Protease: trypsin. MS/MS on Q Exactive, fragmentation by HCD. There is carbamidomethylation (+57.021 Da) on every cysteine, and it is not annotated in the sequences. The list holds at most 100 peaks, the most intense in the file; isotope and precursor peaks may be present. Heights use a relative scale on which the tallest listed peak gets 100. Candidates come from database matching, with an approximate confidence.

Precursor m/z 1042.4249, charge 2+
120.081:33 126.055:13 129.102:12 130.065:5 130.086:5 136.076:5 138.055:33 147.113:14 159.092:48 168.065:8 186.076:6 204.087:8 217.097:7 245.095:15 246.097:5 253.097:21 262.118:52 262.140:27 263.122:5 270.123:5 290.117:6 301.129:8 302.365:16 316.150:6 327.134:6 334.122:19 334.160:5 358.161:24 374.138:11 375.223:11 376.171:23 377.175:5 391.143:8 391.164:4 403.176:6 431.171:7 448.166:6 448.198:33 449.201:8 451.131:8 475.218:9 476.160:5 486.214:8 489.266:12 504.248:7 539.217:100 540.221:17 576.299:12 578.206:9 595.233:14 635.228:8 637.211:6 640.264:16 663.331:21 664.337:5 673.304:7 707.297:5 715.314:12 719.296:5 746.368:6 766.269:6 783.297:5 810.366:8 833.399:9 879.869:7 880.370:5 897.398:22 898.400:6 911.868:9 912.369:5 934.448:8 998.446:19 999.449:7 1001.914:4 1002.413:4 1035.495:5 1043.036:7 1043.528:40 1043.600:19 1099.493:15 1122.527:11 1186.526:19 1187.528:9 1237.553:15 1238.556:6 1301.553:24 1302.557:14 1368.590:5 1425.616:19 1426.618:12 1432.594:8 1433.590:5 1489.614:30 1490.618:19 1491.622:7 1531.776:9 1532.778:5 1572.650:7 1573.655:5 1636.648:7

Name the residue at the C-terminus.
Lysine, K.

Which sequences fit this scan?
FNWM(ox)GMDSTTSM(ox)SSNLDK
Probability: 0.99
Competing matches: -

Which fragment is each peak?
m/z 120.08: Imm-F
m/z 129.10: y1-H2O
m/z 130.09: y1-NH3
m/z 147.11: y1
m/z 159.09: Imm-W
m/z 245.10: b2-NH3
m/z 246.10: b2-NH3 iso1
m/z 262.12: b2
m/z 262.14: y2
m/z 263.12: b2 iso1
m/z 301.13: int(NW)
m/z 334.12: int(WM(ox))
m/z 375.22: y3
m/z 391.14: int(WM(ox)G)
m/z 431.17: b3-NH3
m/z 448.17: int(NWM(ox))
m/z 448.20: b3
m/z 449.20: b3 iso1
m/z 451.13: int(M(ox)GMD)
m/z 489.27: y4
m/z 576.30: y5
m/z 578.21: b4-NH3
m/z 595.23: b4
m/z 635.23: b5-NH3
m/z 663.33: y6
m/z 664.34: y6 iso1
m/z 719.30: b6-CH4SO
m/z 746.37: y7-CH4SO
m/z 766.27: b6-NH3
m/z 783.30: b6
m/z 810.37: y7
m/z 833.40: y8-CH4SO
m/z 879.87: y16-CH4SO++
m/z 880.37: y16-CH4SO++ iso1
m/z 897.40: y8
m/z 898.40: y8 iso1
m/z 911.87: y16++
m/z 912.37: y16++ iso1
m/z 934.45: y9-CH4SO
m/z 998.45: y9
m/z 999.45: y9 iso1
m/z 1035.50: y10-CH4SO
m/z 1099.49: y10
m/z 1122.53: y11-CH4SO
m/z 1186.53: y11
m/z 1187.53: y11 iso1
m/z 1237.55: y12-CH4SO
m/z 1238.56: y12-CH4SO iso1
m/z 1301.55: y12
m/z 1302.56: y12 iso1
m/z 1368.59: y13-CH4SO
m/z 1425.62: y14-CH4SO
m/z 1426.62: y14-CH4SO iso1
m/z 1432.59: y13
m/z 1433.59: y13 iso1
m/z 1489.61: y14
m/z 1490.62: y14 iso1
m/z 1491.62: y14 iso2
m/z 1572.65: y15-CH4SO
m/z 1573.66: y15-CH4SO iso1
m/z 1636.65: y15

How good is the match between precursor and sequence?
The theoretical m/z is 1042.4239, which gives an error of +0.9 ppm.

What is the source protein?
DUF945 domain-containing protein (JBK99_07375, A0A4V4P5E0), residues 182 to 199; the same sequence is also encoded elsewhere (other genes: 5).

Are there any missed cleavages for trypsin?
Zero.